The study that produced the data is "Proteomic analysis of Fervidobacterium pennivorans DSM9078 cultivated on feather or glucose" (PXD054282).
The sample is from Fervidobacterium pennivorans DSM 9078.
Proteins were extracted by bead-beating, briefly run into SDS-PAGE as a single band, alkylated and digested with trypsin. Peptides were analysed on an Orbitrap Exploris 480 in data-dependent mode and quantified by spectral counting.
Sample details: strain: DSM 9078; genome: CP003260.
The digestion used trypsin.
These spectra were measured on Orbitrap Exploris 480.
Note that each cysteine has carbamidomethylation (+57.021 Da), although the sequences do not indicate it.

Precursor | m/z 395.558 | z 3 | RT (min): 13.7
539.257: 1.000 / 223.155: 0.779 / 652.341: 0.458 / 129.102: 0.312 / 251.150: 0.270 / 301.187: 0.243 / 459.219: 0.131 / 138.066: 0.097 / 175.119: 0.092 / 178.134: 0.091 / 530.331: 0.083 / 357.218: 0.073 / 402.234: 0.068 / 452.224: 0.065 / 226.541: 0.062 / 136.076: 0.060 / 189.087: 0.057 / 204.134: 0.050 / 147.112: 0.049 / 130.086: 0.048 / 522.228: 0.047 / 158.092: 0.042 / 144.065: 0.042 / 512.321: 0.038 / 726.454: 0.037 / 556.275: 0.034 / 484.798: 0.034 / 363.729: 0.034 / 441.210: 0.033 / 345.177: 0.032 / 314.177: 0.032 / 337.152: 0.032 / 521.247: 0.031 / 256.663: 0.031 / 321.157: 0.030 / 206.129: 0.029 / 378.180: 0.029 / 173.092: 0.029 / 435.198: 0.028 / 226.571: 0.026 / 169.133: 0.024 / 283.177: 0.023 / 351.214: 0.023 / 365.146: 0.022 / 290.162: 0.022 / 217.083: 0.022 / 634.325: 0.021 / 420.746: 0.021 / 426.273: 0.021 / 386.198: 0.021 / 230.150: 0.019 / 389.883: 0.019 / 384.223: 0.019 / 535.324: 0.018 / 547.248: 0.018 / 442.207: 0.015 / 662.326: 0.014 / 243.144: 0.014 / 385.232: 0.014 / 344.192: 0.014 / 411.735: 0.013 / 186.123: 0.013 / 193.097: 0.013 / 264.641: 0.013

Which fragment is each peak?
- y_1, 147.112
- y_2, 204.134
- y_3, 301.187
- y_4, 402.234
- y_5, 530.331
- y_7, 726.454
- y_7++, 363.729
- y_8++, 420.746
- y_9++, 484.798
- y_10++, 535.324
- y_10+++, 357.218
- b_2, 217.083
- b_3, 345.177
- b_3++, 173.092
- b_4, 459.219
- b_5, 556.275
- y_1-H2O, 129.102
- y_1-NH3, 130.086
- y_2-H2O, 186.123
- y_3-H2O, 283.177
- y_4-H2O, 384.223
- y_5-H2O, 512.321
- y_5-H2O++, 256.663
- b_4-H2O, 441.210
- a_2, 189.087
- parent-NH3+++, 389.883
- internal TKN, 344.192
- internal PVKT, 426.273

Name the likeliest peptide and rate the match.
DTKNPVKTPGK - confident